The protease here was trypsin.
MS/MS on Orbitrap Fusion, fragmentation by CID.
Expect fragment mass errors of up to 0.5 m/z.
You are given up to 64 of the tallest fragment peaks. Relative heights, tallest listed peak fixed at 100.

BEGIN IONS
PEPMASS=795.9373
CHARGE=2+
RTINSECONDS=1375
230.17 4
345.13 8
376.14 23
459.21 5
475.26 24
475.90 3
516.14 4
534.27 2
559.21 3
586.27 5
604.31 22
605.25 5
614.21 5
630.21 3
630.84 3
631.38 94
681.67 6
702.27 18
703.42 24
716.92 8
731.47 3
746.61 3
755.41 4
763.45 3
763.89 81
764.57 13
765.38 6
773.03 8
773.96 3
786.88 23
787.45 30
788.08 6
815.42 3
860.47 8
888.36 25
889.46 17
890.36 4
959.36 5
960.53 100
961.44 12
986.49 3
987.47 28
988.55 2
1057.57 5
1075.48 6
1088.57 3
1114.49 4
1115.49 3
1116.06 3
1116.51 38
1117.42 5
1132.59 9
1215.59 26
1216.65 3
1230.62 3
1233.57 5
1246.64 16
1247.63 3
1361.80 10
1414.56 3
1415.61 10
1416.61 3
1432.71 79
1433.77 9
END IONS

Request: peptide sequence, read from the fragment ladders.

The neutral mass is 1589.860 Da for the 2+ precursor at m/z 795.9373.

y series, reading in from the C-terminus, initial value water plus a proton (19.018):
y1 376.14: +357.12 = K(+229.16)
y2 475.26: +99.12 = V
y3 604.31: +129.05 = E
y4 703.42: +99.11 = V
y5 889.46: +186.04 = W
y6 960.53: +71.07 = A
y7 1075.48: +114.95 = D
y8 1132.59: +57.11 = G
y9 1246.64: +114.05 = N
Mass difference, last y ion to MH+: 344.23 = D with the terminal +229.16

In the b series, reading runs from the N-terminus and begins at a proton (1.007):
b1 345.13: +344.12 = D with the terminal +229.16
b2 459.21: +114.08 = N
b3 516.14: +56.93 = G
b4 631.38: +115.24 = D
b5 702.27: +70.89 = A
b6 888.36: +186.09 = W
b7 987.47: +99.11 = V
b8 1116.51: +129.04 = E
b9 1215.59: +99.08 = V
MH+ - H2O - last b ion: 357.27 = K(+229.16)

The matching sequence is (tmt)-DNGDAWVEVK(tmt), which has a calculated mass of 1589.846 Da.

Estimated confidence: high, 99%
Annotated peaks: 376.14: y1 | 475.26: y2 | 604.31: y3 | 703.42: y4 | 889.46: y5 | 960.53: y6 | 1075.48: y7 | 1132.59: y8 | 1246.64: y9 | 345.13: b1 | 459.21: b2 | 516.14: b3 | 631.38: b4 | 702.27: b5 | 888.36: b6 | 987.47: b7 | 1116.51: b8 | 1215.59: b9 | 586.27: y3-H2O | 1057.57: y7-H2O | 1114.49: y8-H2O | 614.21: b4-NH3 | 860.47: a6 | 1088.57: a8 | 786.88: precursor-H2O(2+) | 605.25: y3 iso1 | 890.36: y5 iso1 | 961.44: y6 iso1 | 988.55: b7 iso1 | 1117.42: b8 iso1 | 1216.65: b9 iso1 | 1247.63: y9 iso1